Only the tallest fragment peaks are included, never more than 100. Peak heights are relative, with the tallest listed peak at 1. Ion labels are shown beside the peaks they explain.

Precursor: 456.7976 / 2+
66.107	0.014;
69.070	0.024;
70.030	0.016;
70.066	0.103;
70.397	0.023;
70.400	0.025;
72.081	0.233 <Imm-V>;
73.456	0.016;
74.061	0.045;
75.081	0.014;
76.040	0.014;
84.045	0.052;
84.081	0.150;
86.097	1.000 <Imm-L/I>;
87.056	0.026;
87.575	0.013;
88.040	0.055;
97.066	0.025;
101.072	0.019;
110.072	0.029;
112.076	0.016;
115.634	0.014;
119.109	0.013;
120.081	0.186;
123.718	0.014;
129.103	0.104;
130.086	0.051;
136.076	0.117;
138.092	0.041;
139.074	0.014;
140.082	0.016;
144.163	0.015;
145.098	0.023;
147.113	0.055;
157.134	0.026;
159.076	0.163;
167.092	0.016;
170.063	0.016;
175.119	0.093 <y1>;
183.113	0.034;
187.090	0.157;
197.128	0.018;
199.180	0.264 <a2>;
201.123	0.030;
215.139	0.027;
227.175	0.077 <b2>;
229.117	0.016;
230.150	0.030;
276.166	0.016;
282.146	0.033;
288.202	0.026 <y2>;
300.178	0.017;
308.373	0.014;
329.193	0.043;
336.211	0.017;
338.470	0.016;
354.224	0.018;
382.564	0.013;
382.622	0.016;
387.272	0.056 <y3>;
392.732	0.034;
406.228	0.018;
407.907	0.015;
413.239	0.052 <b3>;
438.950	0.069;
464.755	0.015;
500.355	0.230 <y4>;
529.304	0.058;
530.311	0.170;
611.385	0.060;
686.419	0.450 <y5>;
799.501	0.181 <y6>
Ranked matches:
  ILE[+57.0215]LVLR | 0.90
PTMs: carbamidomethylation on E3
Monoisotopic mass: 911.5804 Da
Error: +0.3 ppm
Explained intensity: 51%
Backbone bonds with an ion: 6 of 6
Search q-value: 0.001
Protein match: Beta-glucosidase (SAMN05444388_104193, A0A1M5MJ24)
Position in protein: 372-378
Measured neutral mass: 911.581 Da

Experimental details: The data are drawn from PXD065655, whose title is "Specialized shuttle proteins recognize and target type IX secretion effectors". Biological source: Flavobacterium johnsoniae. Sample conditions: strain: CJ1827 (streptomycin-resistant derivative of ATCC 17061); material: cell lysate; medium: Casitone Yeast Extract (CYE); extract: anti-GFP co-immunoprecipitation after DSSO cross-linking. The proteins underwent trypsin digestion. The measurements were made on Q Exactive Plus. Peaks come from MaxQuant's processed lists, in which most multiply charged fragments are given as 1+.